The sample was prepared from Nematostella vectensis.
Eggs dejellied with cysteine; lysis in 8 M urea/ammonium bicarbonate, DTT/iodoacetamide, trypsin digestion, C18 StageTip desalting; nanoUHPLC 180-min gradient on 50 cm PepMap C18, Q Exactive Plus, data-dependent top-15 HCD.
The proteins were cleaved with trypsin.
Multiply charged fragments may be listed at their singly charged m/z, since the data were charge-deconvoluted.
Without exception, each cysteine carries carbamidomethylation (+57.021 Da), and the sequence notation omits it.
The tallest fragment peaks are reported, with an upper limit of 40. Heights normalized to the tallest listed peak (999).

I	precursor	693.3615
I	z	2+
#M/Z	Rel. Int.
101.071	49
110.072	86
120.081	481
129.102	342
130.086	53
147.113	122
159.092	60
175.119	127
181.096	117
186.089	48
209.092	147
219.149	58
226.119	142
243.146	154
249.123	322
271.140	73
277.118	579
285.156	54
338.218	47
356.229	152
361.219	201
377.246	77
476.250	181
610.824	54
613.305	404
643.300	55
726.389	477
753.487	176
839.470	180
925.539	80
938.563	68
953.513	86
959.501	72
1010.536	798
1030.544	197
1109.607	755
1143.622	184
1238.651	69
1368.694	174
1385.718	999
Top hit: FEVGNILHDSVR
P(correct): 99%
Molecular formula: C61H96N18O19
Precursor error: -1.1 ppm
Share of listed intensity explained: 70%
Backbone bonds with an ion: 10 of 11
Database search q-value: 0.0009
From protein: serine--tRNA ligase (NEMVEDRAFT_v1g239510, A7RN37)
Location: 134-145
Protein's organism: Nematostella vectensis
Precursor neutral mass: 1384.708 Da
Specificity: one end was not made by the enzyme
Residues whose order the peaks leave open: S10-V11
What each peak is: [(175.119, "y1"), (361.219, "y3"), (476.250, "y4"), (613.305, "y5"), (726.389, "y6"), (839.470, "y7"), (953.513, "y8"), (1010.536, "y9"), (1109.607, "y10"), (1238.651, "y11"), (277.118, "b2"), (610.824, "y11-H2O^2"), (249.123, "a2"), (1385.718, "prec"), (271.140, "internal VGN"), (285.156, "internal GNI"), (110.072, "immonium H"), (120.081, "immonium F")]